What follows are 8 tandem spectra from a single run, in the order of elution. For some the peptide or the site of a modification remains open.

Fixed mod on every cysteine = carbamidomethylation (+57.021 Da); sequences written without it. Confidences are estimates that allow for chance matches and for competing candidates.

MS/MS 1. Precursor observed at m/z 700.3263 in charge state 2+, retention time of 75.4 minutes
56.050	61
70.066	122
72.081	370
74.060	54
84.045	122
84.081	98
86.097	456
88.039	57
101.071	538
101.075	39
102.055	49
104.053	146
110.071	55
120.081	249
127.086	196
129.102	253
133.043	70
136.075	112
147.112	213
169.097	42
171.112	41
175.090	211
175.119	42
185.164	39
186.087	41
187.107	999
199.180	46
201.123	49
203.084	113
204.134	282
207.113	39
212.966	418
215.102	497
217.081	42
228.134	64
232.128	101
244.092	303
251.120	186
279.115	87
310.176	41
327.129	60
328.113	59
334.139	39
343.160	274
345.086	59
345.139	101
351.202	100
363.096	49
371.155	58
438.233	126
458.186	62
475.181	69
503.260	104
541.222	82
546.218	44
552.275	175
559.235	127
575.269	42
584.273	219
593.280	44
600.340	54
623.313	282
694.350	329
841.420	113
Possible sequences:
- DVQDTFAANSFGK, probability 99%
Modifications: none; Elemental formula: C61H90N16O22; Calculated monoisotopic mass: 1398.6416 Da; Mass error: -2.5 ppm; Cleavages seen: 11 of 12; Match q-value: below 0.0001; Source protein: Acetyl-CoA acyltransferase (CNAG_00490, J9VGX6); Order taken from the database: D1-V2
Peak annotations:
56.050	61	unknown
70.066	122	unknown
72.081	370	imm. V
74.060	54	imm. T
84.045	122	imm. Q-NH3
84.081	98	imm. K-NH3
86.097	456	unknown
88.039	57	a1
101.071	538	imm. Q
101.075	39	unknown
102.055	49	unknown
104.053	146	unknown
110.071	55	unknown
120.081	249	imm. F
127.086	196	unknown
129.102	253	y1-H2O
133.043	70	unknown
136.075	112	unknown
147.112	213	y1
169.097	42	unknown
171.112	41	unknown
175.090	211	unknown
175.119	42	unknown
185.164	39	unknown
186.087	41	AN internal
187.107	999	a2
199.180	46	unknown
201.123	49	unknown
203.084	113	unknown
204.134	282	y2
207.113	39	unknown
212.966	418	unknown
215.102	497	b2
217.081	42	DT internal
228.134	64	VQ internal
232.128	101	unknown
244.092	303	QD internal
251.120	186	unknown
279.115	87	unknown
310.176	41	unknown
327.129	60	QDT-H2O internal
328.113	59	unknown
334.139	39	unknown
343.160	274	b3
345.086	59	unknown
345.139	101	QDT internal
351.202	100	y3
363.096	49	unknown
371.155	58	unknown
438.233	126	y4
458.186	62	b4
475.181	69	unknown
503.260	104	unknown
541.222	82	b5-H2O
546.218	44	unknown
552.275	175	y5
559.235	127	b5
575.269	42	unknown
584.273	219	y11-H2O^2
593.280	44	y11^2
600.340	54	unknown
623.313	282	y6
694.350	329	y7
841.420	113	y8

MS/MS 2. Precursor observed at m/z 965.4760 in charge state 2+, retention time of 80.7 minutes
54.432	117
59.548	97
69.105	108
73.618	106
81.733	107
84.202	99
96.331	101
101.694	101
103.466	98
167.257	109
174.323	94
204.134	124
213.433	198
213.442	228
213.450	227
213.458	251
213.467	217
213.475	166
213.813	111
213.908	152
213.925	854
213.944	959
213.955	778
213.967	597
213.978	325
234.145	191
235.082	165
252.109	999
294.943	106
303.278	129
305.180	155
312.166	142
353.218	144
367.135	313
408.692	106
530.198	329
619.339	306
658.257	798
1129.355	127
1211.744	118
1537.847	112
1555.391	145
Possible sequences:
- NHDYQPGWTLVGSGLASK, probability 90%
Modifications: none; Elemental formula: C86H128N24O27; Calculated monoisotopic mass: 1928.9381 Da; Mass error: -0.3 ppm; Cleavages seen: 7 of 17; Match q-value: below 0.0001; Source protein: Sulfide:quinone oxidoreductase, mitochondrial (CNAG_01981, J9W230); Order taken from the database: N1-H2, P6-V11, G12-L15, S17-K18
Peak annotations:
54.432	117	unknown
59.548	97	unknown
69.105	108	unknown
73.618	106	unknown
81.733	107	unknown
84.202	99	unknown
96.331	101	unknown
101.694	101	unknown
103.466	98	unknown
167.257	109	unknown
174.323	94	unknown
204.134	124	unknown
213.433	198	unknown
213.442	228	unknown
213.450	227	unknown
213.458	251	unknown
213.467	217	unknown
213.475	166	unknown
213.813	111	unknown
213.908	152	unknown
213.925	854	unknown
213.944	959	unknown
213.955	778	unknown
213.967	597	unknown
213.978	325	unknown
234.145	191	y2
235.082	165	b2-NH3
252.109	999	b2
294.943	106	unknown
303.278	129	unknown
305.180	155	y3
312.166	142	unknown
353.218	144	unknown
367.135	313	b3
408.692	106	unknown
530.198	329	b4
619.339	306	y7
658.257	798	b5
1129.355	127	unknown
1211.744	118	unknown
1537.847	112	unknown
1555.391	145	unknown

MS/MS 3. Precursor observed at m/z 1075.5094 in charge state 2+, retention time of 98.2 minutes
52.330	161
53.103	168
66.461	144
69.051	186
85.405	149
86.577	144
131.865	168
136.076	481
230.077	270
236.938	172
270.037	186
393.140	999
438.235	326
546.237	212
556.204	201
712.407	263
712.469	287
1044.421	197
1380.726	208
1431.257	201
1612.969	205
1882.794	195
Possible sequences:
- NDYYGGDSASLNLTQLYQK, probability 60%
Peak annotations:
52.330	161	unknown
53.103	168	unknown
66.461	144	unknown
69.051	186	unknown
85.405	149	unknown
86.577	144	unknown
131.865	168	unknown
136.076	481	imm. Y
230.077	270	b2
236.938	172	unknown
270.037	186	unknown
393.140	999	b3
438.235	326	y3
546.237	212	unknown
556.204	201	b4
712.407	263	unknown
712.469	287	unknown
1044.421	197	unknown
1380.726	208	unknown
1431.257	201	unknown
1612.969	205	unknown
1882.794	195	unknown

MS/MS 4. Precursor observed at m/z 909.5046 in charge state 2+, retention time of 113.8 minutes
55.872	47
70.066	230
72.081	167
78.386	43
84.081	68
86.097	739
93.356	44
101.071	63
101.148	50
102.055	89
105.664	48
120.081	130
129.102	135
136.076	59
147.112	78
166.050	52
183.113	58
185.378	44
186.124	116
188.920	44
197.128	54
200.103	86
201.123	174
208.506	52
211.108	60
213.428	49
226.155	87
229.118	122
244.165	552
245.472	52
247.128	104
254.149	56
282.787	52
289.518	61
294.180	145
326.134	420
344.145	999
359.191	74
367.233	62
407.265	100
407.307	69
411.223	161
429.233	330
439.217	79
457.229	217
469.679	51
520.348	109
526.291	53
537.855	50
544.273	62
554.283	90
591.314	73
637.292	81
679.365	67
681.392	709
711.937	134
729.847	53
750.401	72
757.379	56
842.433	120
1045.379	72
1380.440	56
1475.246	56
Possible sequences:
- EVDLPPVIIGQIGQDPK, probability 99%
Modifications: none; Elemental formula: C82H136N20O26; Calculated monoisotopic mass: 1816.9935 Da; Mass error: +0.7 ppm; Cleavages seen: 10 of 16; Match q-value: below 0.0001; Source protein: Glutamate carboxypeptidase (CNAG_00176, J9VDE9); Order taken from the database: E1-V2, P6-V7, G10-I12, G13-Q14
Peak annotations:
55.872	47	unknown
70.066	230	imm. P
72.081	167	imm. V
78.386	43	unknown
84.081	68	imm. K-NH3
86.097	739	imm. L/I
93.356	44	unknown
101.071	63	imm. Q
101.148	50	unknown
102.055	89	a1
105.664	48	unknown
120.081	130	unknown
129.102	135	y1-H2O
136.076	59	unknown
147.112	78	y1
166.050	52	unknown
183.113	58	unknown
185.378	44	unknown
186.124	116	unknown
188.920	44	unknown
197.128	54	PV internal
200.103	86	unknown
201.123	174	a2
208.506	52	unknown
211.108	60	b2-H2O
213.428	49	unknown
226.155	87	y2-H2O
229.118	122	b2
244.165	552	y2
245.472	52	unknown
247.128	104	unknown
254.149	56	unknown
282.787	52	unknown
289.518	61	unknown
294.180	145	PPV internal
326.134	420	b3-H2O
344.145	999	b3
359.191	74	y3
367.233	62	unknown
407.265	100	LPPV internal
407.307	69	unknown
411.223	161	unknown
429.233	330	a4
439.217	79	b4-H2O
457.229	217	b4
469.679	51	unknown
520.348	109	PPVII internal
526.291	53	y10-NH3^2
537.855	50	unknown
544.273	62	y5
554.283	90	b5
591.314	73	unknown
637.292	81	unknown
679.365	67	unknown
681.392	709	y13^2
711.937	134	unknown
729.847	53	unknown
750.401	72	b7
757.379	56	unknown
842.433	120	y8
1045.379	72	unknown
1380.440	56	unknown
1475.246	56	unknown

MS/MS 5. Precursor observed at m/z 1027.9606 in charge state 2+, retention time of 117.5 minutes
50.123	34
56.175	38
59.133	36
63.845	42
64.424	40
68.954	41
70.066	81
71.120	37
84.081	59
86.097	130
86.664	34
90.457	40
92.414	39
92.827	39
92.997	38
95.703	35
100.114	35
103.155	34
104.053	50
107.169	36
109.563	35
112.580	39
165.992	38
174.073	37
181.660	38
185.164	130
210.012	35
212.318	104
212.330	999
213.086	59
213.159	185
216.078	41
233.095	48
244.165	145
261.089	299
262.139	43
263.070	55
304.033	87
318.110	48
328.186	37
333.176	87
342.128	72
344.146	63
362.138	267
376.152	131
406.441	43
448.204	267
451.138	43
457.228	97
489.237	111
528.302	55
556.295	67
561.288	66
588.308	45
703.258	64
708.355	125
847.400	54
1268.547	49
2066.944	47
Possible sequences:
- METPDEGPYDLVFIDADK, probability 90%
Modifications: none; Elemental formula: C91H135N19O33S; Calculated monoisotopic mass: 2053.9190 Da; Mass error: -6.0 ppm; Cleavages seen: 8 of 17; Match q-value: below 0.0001; Source protein: O-methyltransferase (CNAG_04195, J9VR65); Order taken from the database: M1-E2, P4-E6, G7-V12, D17-K18
Peak annotations:
50.123	34	unknown
56.175	38	unknown
59.133	36	unknown
63.845	42	unknown
64.424	40	unknown
68.954	41	unknown
70.066	81	imm. P
71.120	37	unknown
84.081	59	imm. K-NH3
86.097	130	imm. L/I
86.664	34	unknown
90.457	40	unknown
92.414	39	unknown
92.827	39	unknown
92.997	38	unknown
95.703	35	unknown
100.114	35	unknown
103.155	34	unknown
104.053	50	imm. M
107.169	36	unknown
109.563	35	unknown
112.580	39	unknown
165.992	38	unknown
174.073	37	unknown
181.660	38	unknown
185.164	130	unknown
210.012	35	unknown
212.318	104	unknown
212.330	999	unknown
213.086	59	unknown
213.159	185	unknown
216.078	41	unknown
233.095	48	a2
244.165	145	unknown
261.089	299	b2
262.139	43	y2
263.070	55	unknown
304.033	87	unknown
318.110	48	unknown
328.186	37	DLV internal
333.176	87	y3
342.128	72	PDE internal
344.146	63	unknown
362.138	267	b3
376.152	131	PYD internal
406.441	43	unknown
448.204	267	y4
451.138	43	unknown
457.228	97	unknown
489.237	111	PYDL internal
528.302	55	unknown
556.295	67	unknown
561.288	66	y5
588.308	45	unknown
703.258	64	b6
708.355	125	y6
847.400	54	y15^2
1268.547	49	unknown
2066.944	47	unknown

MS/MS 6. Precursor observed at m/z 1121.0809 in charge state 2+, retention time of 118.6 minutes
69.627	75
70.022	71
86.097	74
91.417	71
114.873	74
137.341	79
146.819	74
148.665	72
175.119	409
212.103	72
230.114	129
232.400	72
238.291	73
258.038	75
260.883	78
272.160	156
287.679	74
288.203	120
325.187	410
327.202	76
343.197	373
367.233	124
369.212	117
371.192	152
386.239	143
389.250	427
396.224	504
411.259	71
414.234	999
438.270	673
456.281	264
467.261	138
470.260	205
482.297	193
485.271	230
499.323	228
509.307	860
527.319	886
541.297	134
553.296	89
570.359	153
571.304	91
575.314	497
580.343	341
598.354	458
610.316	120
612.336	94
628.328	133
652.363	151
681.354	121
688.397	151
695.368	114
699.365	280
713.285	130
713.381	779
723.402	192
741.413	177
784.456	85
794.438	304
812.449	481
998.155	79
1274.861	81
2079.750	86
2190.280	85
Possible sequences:
- AASLALADVPEANSGWLGETIR, probability 99%
Modifications: none; Elemental formula: C98H157N27O33; Calculated monoisotopic mass: 2240.1437 Da; Mass error: +1.6 ppm; Cleavages seen: 12 of 21; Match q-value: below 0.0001; Source protein: Acetyltransferase component of pyruvate dehydrogenase complex (CNAG_01120, J9VNN1); Order taken from the database: A1-S3, P10-W16, G18-E19
Peak annotations:
69.627	75	unknown
70.022	71	unknown
86.097	74	imm. L/I
91.417	71	unknown
114.873	74	unknown
137.341	79	unknown
146.819	74	unknown
148.665	72	unknown
175.119	409	y1
212.103	72	b3-H2O
230.114	129	b3
232.400	72	unknown
238.291	73	unknown
258.038	75	unknown
260.883	78	unknown
272.160	156	ASL internal
287.679	74	unknown
288.203	120	y2
325.187	410	b4-H2O
327.202	76	unknown
343.197	373	b4
367.233	124	unknown
369.212	117	unknown
371.192	152	ALAD internal
386.239	143	a5
389.250	427	y3
396.224	504	b5-H2O
411.259	71	unknown
414.234	999	b5
438.270	673	unknown
456.281	264	unknown
467.261	138	unknown
470.260	205	unknown
482.297	193	unknown
485.271	230	unknown
499.323	228	a6
509.307	860	b6-H2O
527.319	886	b6
541.297	134	unknown
553.296	89	unknown
570.359	153	a7
571.304	91	unknown
575.314	497	y5
580.343	341	b7-H2O
598.354	458	b7
610.316	120	unknown
612.336	94	unknown
628.328	133	unknown
652.363	151	unknown
681.354	121	unknown
688.397	151	y6
695.368	114	b8-H2O
699.365	280	unknown
713.285	130	unknown
713.381	779	b8
723.402	192	unknown
741.413	177	unknown
784.456	85	a9
794.438	304	b9-H2O
812.449	481	b9
998.155	79	unknown
1274.861	81	unknown
2079.750	86	unknown
2190.280	85	unknown

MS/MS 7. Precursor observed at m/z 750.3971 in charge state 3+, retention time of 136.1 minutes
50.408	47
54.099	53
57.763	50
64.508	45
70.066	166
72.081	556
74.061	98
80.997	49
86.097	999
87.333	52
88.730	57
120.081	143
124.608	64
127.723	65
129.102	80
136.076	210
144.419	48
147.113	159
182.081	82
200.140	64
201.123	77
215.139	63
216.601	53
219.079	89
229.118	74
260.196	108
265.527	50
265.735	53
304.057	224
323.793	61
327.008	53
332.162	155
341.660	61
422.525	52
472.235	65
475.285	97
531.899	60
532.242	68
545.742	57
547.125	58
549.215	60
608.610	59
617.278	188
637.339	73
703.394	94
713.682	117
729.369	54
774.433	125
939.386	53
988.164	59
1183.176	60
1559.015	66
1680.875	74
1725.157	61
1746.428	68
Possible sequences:
- M[Oxidation]AIAESLTNLAASSVADISQIK, probability 90%
Modifications: oxidation on M1; Elemental formula: C95H165N25O35S; Calculated monoisotopic mass: 2248.1621 Da; Mass error: +3.3 ppm; Cleavages seen: 8 of 21; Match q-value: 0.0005; Source protein: Phosphoribosylformylglycinamidine synthase (CNAG_04192, J9VWG3); Order taken from the database: M1-A2, A4-E5, S6-V15, D17-I18, S19-Q20
Peak annotations:
50.408	47	unknown
54.099	53	unknown
57.763	50	unknown
64.508	45	unknown
70.066	166	unknown
72.081	556	imm. V
74.061	98	y1^2
80.997	49	unknown
86.097	999	imm. L/I
87.333	52	unknown
88.730	57	unknown
120.081	143	unknown
124.608	64	unknown
127.723	65	unknown
129.102	80	y1-H2O
136.076	210	unknown
144.419	48	unknown
147.113	159	y1
182.081	82	unknown
200.140	64	unknown
201.123	77	SL internal
215.139	63	LT internal
216.601	53	unknown
219.079	89	b2
229.118	74	DI internal
260.196	108	y2
265.527	50	unknown
265.735	53	unknown
304.057	224	unknown
323.793	61	unknown
327.008	53	unknown
332.162	155	b3
341.660	61	unknown
422.525	52	unknown
472.235	65	unknown
475.285	97	y4
531.899	60	unknown
532.242	68	b5
545.742	57	unknown
547.125	58	unknown
549.215	60	unknown
608.610	59	unknown
617.278	188	unknown
637.339	73	unknown
703.394	94	y6
713.682	117	unknown
729.369	54	unknown
774.433	125	y7
939.386	53	unknown
988.164	59	unknown
1183.176	60	unknown
1559.015	66	unknown
1680.875	74	unknown
1725.157	61	unknown
1746.428	68	unknown

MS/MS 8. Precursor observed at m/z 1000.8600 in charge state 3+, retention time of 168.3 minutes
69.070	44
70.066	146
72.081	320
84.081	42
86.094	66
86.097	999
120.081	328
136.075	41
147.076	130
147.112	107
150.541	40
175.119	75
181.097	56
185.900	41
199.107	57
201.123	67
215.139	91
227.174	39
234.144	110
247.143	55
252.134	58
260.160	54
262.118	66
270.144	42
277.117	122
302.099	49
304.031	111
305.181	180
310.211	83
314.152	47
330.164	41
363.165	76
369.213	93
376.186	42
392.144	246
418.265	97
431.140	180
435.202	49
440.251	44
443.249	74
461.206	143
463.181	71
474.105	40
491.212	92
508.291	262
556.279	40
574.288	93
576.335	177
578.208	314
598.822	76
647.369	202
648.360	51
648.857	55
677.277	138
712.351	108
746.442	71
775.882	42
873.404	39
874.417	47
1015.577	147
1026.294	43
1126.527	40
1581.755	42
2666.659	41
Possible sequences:
- MSLELGGNAPLIVFEDADIPTAVAGTIASK, probability 90%
Modifications: none; Elemental formula: C133H218N32O44S; Calculated monoisotopic mass: 2999.5525 Da; Mass error: +1.9 ppm; Cleavages seen: 12 of 29; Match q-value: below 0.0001; Source protein: succinate-semialdehyde dehydrogenase [NAD(P)(+)] (CNAG_01027, J9VTS1); Order taken from the database: M1-E4, G6-A9, P10-I19, P20-A22
Peak annotations:
69.070	44	unknown
70.066	146	imm. P
72.081	320	imm. V
84.081	42	imm. K-NH3
86.094	66	unknown
86.097	999	imm. L/I
120.081	328	imm. F
136.075	41	unknown
147.076	130	unknown
147.112	107	y1
150.541	40	unknown
175.119	75	unknown
181.097	56	PT-H2O internal
185.900	41	unknown
199.107	57	PT internal
201.123	67	y4-NH3^2
215.139	91	TI internal
227.174	39	LI internal
234.144	110	y2
247.143	55	VF internal
252.134	58	PTA-H2O internal
260.160	54	y5^2
262.118	66	unknown
270.144	42	PTA internal
277.117	122	FE internal
302.099	49	DAD internal
304.031	111	unknown
305.181	180	y3
310.211	83	unknown
314.152	47	b3-H2O
330.164	41	SLE internal
363.165	76	unknown
369.213	93	PTAV internal
376.186	42	VFE internal
392.144	246	FED internal
418.265	97	y4
431.140	180	EDAD internal
435.202	49	unknown
440.251	44	PTAVA internal
443.249	74	SLEL internal
461.206	143	b4
463.181	71	FEDA internal
474.105	40	unknown
491.212	92	VFED internal
508.291	262	y11^2
556.279	40	b5-H2O
574.288	93	b5
576.335	177	y6
578.208	314	unknown
598.822	76	unknown
647.369	202	y7
648.360	51	unknown
648.857	55	y14-H2O^2
677.277	138	unknown
712.351	108	unknown
746.442	71	y8
775.882	42	unknown
873.404	39	b9
874.417	47	unknown
1015.577	147	y11
1026.294	43	unknown
1126.527	40	unknown
1581.755	42	unknown
2666.659	41	unknown

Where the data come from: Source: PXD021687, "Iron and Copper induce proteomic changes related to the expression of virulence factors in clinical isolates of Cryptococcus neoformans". The sample material stems from Cryptococcus neoformans VNI. The study asks how combined iron and copper exposure changes the cytoplasmic proteome of two clinical isolates of Cryptococcus neoformans var. grubii VNI with high and low pathogenicity. Each isolate was grown in minimal medium with or without 50 µM iron plus 500 µM copper, in four biological replicates, and the conditions were compared by label-free quantitative proteomics. Conditions of this sample: strain: clinical isolate 2807 (VNI); material: cytoplasmic protein extract of yeast cells; medium: minimal medium. Digest: trypsin. Instrument: Q Exactive HF.